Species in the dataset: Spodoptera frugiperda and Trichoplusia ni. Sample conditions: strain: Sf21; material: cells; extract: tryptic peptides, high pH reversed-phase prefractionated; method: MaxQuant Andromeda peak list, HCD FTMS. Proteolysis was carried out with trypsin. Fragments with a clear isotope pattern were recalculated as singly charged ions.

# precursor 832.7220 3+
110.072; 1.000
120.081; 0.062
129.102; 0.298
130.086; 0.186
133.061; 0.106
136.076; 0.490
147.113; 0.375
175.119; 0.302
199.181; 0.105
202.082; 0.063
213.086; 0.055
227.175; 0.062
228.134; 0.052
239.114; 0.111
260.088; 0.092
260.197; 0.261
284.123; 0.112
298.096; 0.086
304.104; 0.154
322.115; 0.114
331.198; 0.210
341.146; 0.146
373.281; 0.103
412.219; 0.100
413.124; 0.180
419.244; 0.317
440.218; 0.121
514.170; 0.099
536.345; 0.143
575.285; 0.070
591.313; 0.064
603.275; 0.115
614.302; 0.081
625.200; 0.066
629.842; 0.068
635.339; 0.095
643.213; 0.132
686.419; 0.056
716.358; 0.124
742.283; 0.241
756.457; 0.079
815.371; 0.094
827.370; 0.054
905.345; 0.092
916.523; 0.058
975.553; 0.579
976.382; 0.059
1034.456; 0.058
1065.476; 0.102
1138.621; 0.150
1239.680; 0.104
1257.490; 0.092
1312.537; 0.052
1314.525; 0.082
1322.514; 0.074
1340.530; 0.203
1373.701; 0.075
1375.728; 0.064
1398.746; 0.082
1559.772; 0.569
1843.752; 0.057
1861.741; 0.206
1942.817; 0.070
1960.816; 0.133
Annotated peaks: {"147.113": "y1 +K", "260.197": "y2 +L", "373.281": "y3 +L", "536.345": "y4 +Y", "975.553": "y9", "1138.621": "y10 +Y", "413.124": "b3 +DC(+57.02)H", "514.170": "b4 +T", "643.213": "b5 +E", "322.115": "b5(2+)", "742.283": "b6 +V", "905.345": "b7 +Y", "976.382": "b8 +A", "1257.490": "b11 +GSH", "1861.741": "b17", "1960.816": "b18 +V", "129.102": "y1-H2O", "130.086": "y1-NH3", "625.200": "b5-H2O", "1340.530": "b12-H2O", "1942.817": "b18-H2O", "199.181": "int. LL-CO", "227.175": "int. LL", "239.114": "int. HT", "284.123": "int. PGE", "298.096": "int. C(+57.02)H", "341.146": "int. PGEG", "440.218": "int. PGEGV", "603.275": "int. PGEGVY", "110.072": "imm H", "136.076": "imm Y"}
Interpretation: DC(+57.02)HTEVYAGSHTYPGEGVYLLK - 0.99
Mods: carbamidomethylation on C2
Formula: C111H162N28O36S
Error: +0.6 ppm
Bond coverage: 14 of 21
Observed mass: 2495.144 Da
Residues the ladder does not order: D1-H3, G9-H11, P14-G17